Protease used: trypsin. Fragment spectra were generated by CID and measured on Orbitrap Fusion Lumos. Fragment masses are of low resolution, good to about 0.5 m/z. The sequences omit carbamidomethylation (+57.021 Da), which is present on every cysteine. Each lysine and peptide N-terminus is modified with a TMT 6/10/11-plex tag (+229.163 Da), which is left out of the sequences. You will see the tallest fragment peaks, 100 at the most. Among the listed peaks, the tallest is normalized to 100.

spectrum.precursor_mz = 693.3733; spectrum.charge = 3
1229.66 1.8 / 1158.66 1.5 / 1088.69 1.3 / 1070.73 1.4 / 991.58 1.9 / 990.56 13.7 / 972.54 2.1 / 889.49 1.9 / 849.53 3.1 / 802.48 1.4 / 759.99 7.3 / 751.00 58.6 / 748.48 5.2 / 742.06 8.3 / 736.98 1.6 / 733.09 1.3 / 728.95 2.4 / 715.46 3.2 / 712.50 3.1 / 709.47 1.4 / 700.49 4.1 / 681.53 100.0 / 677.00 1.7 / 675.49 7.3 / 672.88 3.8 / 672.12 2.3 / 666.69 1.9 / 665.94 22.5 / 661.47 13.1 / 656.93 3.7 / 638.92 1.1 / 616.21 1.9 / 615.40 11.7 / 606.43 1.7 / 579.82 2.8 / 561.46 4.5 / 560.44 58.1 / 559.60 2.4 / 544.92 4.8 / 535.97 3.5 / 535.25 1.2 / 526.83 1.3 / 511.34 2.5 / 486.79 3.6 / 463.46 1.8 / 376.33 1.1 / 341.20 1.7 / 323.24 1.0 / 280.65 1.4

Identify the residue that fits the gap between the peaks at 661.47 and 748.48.
The residue matching the gap of 87.01 is serine (S), residue mass 87.03.

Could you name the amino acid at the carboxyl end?
It is lysine (K).

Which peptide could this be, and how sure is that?
PSDSVSSTPAATSTPSK
How sure: 99%

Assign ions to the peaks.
{"b8-18^2": 486.79, "b3-18": 511.34, "y3": 560.44, "y3+i": 561.46, "b10^2": 579.82, "b11^2": 615.40, "b12-18^2": 656.93, "y4": 661.47, "b12^2": 665.94, "b13-18^2": 700.49, "b5": 715.46, "y5": 748.48, "b14-18^2": 751.00, "b14^2": 759.99, "b6": 802.48, "y6": 849.53, "b8-18": 972.54, "b8": 990.56, "y9": 1088.69, "b10": 1158.66, "b11": 1229.66}

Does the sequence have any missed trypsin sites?
Zero missed sites.

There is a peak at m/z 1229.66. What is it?
It is b11 at m/z 1229.66: the first 11 residues (PSDSVSSTPAA), charge 1+.